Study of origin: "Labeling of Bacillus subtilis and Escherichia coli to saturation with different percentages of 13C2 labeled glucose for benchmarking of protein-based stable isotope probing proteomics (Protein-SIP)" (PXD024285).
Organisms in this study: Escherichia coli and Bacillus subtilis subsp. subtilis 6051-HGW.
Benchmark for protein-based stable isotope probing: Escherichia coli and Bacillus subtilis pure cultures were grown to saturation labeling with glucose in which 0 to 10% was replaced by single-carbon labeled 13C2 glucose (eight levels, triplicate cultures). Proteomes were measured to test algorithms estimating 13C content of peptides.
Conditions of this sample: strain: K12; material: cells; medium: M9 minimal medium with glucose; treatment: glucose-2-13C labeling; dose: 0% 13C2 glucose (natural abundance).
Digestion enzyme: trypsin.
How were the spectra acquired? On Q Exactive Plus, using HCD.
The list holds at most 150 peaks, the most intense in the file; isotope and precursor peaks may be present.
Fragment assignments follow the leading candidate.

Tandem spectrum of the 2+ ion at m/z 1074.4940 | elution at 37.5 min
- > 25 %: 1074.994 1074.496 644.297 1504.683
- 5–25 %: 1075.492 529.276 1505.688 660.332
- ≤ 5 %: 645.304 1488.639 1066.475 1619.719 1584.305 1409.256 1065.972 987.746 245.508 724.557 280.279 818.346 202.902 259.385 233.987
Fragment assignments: 529.28 b4; 644.30 b5; 645.30 b5 isotope; 660.33 y6; 1065.97 prec-NH3++; 1066.48 prec-NH3++ isotope; 1074.50 prec++; 1074.99 prec++ isotope; 1075.49 prec++ 2nd isotope; 1488.64 b13; 1504.68 y14; 1505.69 y14 isotope; 1619.72 y15
Sequence: REKDDPQNSTTTDTGETPR
P(correct): 60%
Runners-up: another sequence or form - 40%